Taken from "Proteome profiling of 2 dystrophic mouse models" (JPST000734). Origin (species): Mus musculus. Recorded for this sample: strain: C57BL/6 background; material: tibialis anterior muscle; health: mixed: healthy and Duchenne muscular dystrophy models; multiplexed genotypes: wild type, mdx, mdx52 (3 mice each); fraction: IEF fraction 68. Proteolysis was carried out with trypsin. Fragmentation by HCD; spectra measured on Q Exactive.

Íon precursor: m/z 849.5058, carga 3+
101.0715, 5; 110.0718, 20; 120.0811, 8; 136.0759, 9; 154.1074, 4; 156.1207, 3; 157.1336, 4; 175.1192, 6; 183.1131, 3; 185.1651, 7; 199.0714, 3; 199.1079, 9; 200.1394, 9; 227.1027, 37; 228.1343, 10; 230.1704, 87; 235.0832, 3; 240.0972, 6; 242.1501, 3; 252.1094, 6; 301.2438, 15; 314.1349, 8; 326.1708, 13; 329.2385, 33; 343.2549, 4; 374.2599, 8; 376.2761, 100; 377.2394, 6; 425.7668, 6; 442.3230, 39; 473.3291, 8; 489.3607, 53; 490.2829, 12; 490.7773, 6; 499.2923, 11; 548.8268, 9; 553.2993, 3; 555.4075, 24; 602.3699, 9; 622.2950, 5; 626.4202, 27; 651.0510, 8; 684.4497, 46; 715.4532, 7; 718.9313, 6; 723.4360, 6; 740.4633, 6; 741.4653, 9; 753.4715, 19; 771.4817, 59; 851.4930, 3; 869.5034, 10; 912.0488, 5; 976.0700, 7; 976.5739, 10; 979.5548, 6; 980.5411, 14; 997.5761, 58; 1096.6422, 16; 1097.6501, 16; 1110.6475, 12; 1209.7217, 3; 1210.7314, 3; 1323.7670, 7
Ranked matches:
  (tmt)-VLIESPEVLNIIQENHIK(tmt), probability 99%
Modifications: a TMT 6/10/11-plex tag on the N-terminus and a TMT 6/10/11-plex tag on K18
Error: +2.8 ppm
Share of listed intensity explained: 82%
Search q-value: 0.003
From protein: Ryanodine receptor 1 (Ryr1, E9PZQ0)
Taxon: Mus musculus
Peptide ends: one end was not made by the enzyme
Peak assignments:
immonium Q 101.0715
immonium H 110.0718
int. PE-CO 199.1079
int. LN-CO 200.1394
int. PE 227.1027
int. LN 228.1343
whole tag 230.1704
int. IQ 242.1501
int. NH 252.1094
a1 301.2438
int. ESP 314.1349
int. PEV 326.1708
b1 329.2385
y1 376.2761
b2 442.3230
y2 489.3607
y6-H2O 2+ 490.2829
y6-NH3 2+ 490.7773
int. PEVLN 553.2993
b3 555.4075
y3 626.4202
b4 684.4497
y4-NH3 723.4360
y4 740.4633
b5-H2O 753.4715
b5 771.4817
y5-H2O 851.4930
y5 869.5034
y6-NH3 980.5411
b7 997.5761
b8 1096.6422
b8 isotope 1097.6501
y7 1110.6475
b9 1209.7217
b9 isotope 1210.7314
b10 1323.7670